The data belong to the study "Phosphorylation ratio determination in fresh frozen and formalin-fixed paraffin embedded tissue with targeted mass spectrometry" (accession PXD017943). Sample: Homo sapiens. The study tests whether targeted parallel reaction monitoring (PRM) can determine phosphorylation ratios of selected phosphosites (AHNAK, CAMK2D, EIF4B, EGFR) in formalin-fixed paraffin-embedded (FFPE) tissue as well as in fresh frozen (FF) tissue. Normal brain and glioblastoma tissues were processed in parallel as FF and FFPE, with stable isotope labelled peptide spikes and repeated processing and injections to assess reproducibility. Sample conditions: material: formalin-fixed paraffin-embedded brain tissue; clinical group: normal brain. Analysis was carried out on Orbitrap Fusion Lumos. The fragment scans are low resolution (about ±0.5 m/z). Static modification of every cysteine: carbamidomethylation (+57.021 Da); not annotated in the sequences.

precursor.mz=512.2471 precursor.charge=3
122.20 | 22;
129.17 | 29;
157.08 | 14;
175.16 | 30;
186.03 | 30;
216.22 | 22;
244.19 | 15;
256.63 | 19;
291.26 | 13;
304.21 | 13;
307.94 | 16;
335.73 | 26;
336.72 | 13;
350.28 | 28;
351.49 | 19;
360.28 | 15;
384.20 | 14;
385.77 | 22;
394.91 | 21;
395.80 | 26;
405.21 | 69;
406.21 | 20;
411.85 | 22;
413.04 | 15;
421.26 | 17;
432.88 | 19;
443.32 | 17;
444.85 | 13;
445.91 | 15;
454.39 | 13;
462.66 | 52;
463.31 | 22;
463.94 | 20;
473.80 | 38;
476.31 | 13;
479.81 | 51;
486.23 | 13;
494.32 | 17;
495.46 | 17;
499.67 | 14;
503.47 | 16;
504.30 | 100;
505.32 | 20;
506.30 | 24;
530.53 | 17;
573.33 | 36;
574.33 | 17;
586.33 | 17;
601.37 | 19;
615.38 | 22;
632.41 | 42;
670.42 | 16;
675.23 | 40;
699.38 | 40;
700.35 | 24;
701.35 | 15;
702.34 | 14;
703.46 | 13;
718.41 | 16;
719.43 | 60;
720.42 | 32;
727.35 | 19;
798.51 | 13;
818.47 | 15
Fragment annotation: no assignments
Sequence: none found